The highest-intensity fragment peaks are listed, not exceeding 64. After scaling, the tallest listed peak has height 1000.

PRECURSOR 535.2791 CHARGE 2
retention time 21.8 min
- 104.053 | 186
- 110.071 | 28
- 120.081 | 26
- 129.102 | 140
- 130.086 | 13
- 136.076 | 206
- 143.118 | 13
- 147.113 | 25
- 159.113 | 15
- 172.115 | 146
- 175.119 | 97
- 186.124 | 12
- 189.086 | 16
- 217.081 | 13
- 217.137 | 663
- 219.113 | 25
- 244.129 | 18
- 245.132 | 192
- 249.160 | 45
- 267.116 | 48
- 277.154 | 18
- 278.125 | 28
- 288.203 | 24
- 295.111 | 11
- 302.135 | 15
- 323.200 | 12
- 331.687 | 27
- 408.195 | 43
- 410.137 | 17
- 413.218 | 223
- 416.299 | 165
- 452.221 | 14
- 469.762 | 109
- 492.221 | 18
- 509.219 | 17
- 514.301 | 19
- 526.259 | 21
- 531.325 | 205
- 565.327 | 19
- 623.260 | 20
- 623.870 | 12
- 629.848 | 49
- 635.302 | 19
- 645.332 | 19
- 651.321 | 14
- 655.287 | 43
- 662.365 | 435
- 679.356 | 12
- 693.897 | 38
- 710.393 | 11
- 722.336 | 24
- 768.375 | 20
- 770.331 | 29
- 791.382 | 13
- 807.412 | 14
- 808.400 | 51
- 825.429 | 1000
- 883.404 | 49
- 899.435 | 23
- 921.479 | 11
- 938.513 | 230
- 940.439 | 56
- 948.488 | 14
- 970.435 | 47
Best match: MLYMDKIR, probability 99%
Formula: C47H80N12O12S2; Theoretical neutral mass: 1068.5460 Da; Precursor mass error: -2.2 ppm; Share of listed intensity explained: 79%; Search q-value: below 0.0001; Source protein: Endoribonuclease L-PSP (Amuc_1705, B2UMG7); Organism: Akkermansia muciniphila; Neutral mass: 1068.544 Da
Annotated peaks: y6 (825.429), a2 (217.137), y5 (662.365), y7 (938.513), y6 2+ (413.218), immonium Y (136.076), y4 (531.325), b2 (245.132), immonium M (104.053), y3 (416.299), y7 2+ (469.762), y1 (175.119), y6-NH3 (808.400), internal YM-CO (267.116), internal LY-CO (249.160), b3 (408.195), y5 2+ (331.687), y2 (288.203), y5-NH3 (645.332), y4-NH3 (514.301), internal LY (277.154), internal DK (244.129), internal YMD (410.137), y6-H2O (807.412), y7-NH3 (921.479), internal YM (295.111)

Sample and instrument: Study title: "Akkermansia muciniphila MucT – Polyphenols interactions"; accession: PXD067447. Origin (species): Akkermansia muciniphila ATCC BAA-835. Recorded for this sample: strain: MucT (ATCC BAA-835); material: cells; medium: basal medium; treatment: vehicle control; time: 21 h. Enzymatic digestion was performed using trypsin. Fragmentation by HCD; spectra measured on Orbitrap Exploris 480.